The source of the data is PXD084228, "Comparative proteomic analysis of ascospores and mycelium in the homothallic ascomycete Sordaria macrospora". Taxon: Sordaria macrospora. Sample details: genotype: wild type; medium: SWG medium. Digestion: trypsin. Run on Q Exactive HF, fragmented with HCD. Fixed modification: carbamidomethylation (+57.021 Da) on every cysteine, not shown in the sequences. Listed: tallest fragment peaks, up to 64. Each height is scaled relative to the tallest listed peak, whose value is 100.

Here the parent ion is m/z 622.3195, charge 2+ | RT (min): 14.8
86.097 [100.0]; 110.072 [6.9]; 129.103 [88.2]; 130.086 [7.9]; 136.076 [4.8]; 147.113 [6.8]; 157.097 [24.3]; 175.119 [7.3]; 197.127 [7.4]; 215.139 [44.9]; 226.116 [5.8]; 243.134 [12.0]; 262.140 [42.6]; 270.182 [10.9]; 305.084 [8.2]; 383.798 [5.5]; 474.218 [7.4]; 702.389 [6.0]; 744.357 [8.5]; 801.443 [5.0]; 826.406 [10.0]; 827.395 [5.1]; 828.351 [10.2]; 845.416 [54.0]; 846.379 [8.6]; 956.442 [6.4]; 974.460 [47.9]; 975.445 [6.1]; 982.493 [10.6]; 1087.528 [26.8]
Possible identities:
  GVIETNRPDDK (secure, 99%)
Modified residues: none
Theoretical neutral mass: 1242.6204 Da
Precursor error: +3.2 ppm
Matched intensity: 85%
Cleavages seen: 7 of 10
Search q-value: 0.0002
Protein match: PCI domain-containing protein (SMACR_06143, A0A8S8ZEF2)
Residues: 449-459
Organism: Sordaria macrospora
Neutral mass: 1242.624 Da
Residues the ladder does not order: G1-V2, N6-R7, P8-D9
Assigned peaks: 86.10 immonium L/I | 129.10 a2 | 130.09 y1-NH3 | 147.11 y1 | 157.10 b2 | 215.14 int. IE-CO | 243.13 int. IE | 262.14 y2 | 270.18 b3 | 474.22 y4 | 744.36 y6 | 827.40 y7-H2O | 845.42 y7 | 956.44 y8-H2O | 974.46 y8 | 982.49 b9 | 1087.53 y9